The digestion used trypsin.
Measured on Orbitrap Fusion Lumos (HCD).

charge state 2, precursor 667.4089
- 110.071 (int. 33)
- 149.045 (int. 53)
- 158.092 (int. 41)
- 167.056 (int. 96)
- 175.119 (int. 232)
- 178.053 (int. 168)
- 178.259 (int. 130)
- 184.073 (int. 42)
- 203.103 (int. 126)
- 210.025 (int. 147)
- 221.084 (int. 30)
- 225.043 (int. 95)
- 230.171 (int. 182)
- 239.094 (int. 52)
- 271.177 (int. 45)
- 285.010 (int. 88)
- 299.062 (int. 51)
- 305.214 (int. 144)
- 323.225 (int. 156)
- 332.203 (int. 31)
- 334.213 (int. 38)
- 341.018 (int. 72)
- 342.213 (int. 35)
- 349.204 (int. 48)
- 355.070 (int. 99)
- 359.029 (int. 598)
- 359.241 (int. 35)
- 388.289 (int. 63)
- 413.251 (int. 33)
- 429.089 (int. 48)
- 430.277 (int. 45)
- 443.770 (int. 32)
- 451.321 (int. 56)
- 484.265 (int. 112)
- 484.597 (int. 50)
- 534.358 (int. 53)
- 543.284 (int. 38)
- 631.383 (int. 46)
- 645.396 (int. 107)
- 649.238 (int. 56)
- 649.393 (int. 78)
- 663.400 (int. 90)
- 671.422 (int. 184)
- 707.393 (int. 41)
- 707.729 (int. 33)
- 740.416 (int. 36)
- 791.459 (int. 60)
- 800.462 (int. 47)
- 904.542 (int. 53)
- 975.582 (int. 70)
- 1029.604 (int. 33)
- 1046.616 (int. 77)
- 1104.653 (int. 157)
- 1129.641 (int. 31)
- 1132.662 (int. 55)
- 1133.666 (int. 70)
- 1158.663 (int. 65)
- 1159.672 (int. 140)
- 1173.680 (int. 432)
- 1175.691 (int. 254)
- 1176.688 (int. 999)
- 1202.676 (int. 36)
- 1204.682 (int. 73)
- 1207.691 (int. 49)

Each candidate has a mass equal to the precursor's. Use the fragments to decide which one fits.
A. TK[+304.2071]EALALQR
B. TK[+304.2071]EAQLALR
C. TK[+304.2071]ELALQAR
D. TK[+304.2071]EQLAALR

Candidate D. Totals of matched b and y ions: 5 for A, 8 for B, 5 for C and 11 for D.

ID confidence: very high
Peak assignments: 158.092 y1-NH3; 175.119 y1; 271.177 y2-NH3; 305.214 tag ion; 342.213 y3-NH3; 359.241 y3; 413.251 y4-NH3; 430.277 y4; 443.770 b5-H2O(2+); 534.358 b2; 645.396 b3-H2O; 663.400 b3; 671.422 y6; 791.459 b4; 800.462 y7; 904.542 b5; 975.582 b6; 1046.616 b7